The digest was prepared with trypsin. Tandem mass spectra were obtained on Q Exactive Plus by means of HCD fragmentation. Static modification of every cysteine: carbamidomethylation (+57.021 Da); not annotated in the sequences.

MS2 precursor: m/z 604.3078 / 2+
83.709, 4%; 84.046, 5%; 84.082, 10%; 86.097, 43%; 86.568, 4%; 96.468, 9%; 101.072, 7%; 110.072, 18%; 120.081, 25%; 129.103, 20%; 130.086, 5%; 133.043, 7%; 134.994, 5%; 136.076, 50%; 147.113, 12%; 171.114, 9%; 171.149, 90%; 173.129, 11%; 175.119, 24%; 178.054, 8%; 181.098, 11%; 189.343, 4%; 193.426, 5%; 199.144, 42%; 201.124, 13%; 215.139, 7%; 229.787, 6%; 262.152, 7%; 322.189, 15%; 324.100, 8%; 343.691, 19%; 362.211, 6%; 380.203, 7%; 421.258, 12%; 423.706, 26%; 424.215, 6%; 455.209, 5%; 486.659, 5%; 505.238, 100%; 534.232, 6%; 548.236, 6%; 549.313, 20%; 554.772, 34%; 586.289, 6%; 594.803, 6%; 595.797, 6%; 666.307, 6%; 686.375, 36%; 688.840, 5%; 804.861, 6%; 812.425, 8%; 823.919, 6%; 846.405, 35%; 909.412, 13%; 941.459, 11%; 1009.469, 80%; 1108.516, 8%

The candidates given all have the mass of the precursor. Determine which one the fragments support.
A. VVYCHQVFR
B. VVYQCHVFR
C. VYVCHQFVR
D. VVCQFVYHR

A, sequence VVYCHQVFR. Matches among the b and y ions: 13 for A, 11 for B, 10 for C and 6 for D.

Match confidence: 99%
Fragment assignments: 175.119: y(1), 322.189: y(2), 421.258: y(3), 549.313: y(4), 686.375: y(5), 343.691: y(5)(2+), 846.405: y(6), 423.706: y(6)(2+), 1009.469: y(7), 505.238: y(7)(2+), 554.772: y(8)(2+), 199.144: b(2), 362.211: b(3), 171.149: a(2), 595.797: precursor-17(2+), 324.100: YC internal, 84.046: immonium Q-17, 101.072: immonium Q, 110.072: immonium H, 120.081: immonium F, 133.043: immonium C(cam), 136.076: immonium Y